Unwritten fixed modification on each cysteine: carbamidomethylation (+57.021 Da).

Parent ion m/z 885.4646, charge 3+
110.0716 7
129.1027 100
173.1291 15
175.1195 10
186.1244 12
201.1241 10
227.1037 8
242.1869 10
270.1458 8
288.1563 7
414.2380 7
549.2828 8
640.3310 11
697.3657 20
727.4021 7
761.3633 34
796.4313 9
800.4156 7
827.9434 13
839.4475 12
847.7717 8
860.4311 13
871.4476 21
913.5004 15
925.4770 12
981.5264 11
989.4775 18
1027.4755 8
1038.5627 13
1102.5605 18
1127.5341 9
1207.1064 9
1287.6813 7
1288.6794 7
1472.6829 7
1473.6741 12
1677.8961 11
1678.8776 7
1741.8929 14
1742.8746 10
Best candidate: IKGDVDVSVPEVEGKLEVPDM(+15.99)NIR (probable, 90%)
Matched intensity: 54%; Cleavages seen: 12 of 23; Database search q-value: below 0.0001; Organism: Homo sapiens; Measured neutral mass: 2653.372 Da
Fragment annotation: 175.1195 = y1; 242.1869 = b2; 414.2380 = b4; 549.2828 = y4; 640.3310 = internal-PEVEGK; 697.3657 = y6-CH4SO; 727.4021 = b7; 761.3633 = y6; 796.4313 = b8-H2O; 839.4475 = y15-CH4SO++; 847.7717 = y23+++; 860.4311 = y7; 871.4476 = y15++; 913.5004 = b9; 925.4770 = y8-CH4SO; 989.4775 = y8; 1038.5627 = y9-CH4SO; 1102.5605 = y9; 1207.1064 = y22++; 1287.6813 = y11; 1288.6794 = y11 isotope; 1677.8961 = y15-CH4SO; 1741.8929 = y15

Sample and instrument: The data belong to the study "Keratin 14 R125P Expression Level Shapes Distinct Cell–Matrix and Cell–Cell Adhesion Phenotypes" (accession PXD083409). The sample is from Homo sapiens. Recorded for this sample: material: integrin adhesion complexes from keratinocytes; time: 72 h culture; extract: DTBP-crosslinked integrin adhesion complex isolation, in-gel trypsin digestion. enzyme=trypsin. Instrument for these spectra: Q Exactive HF.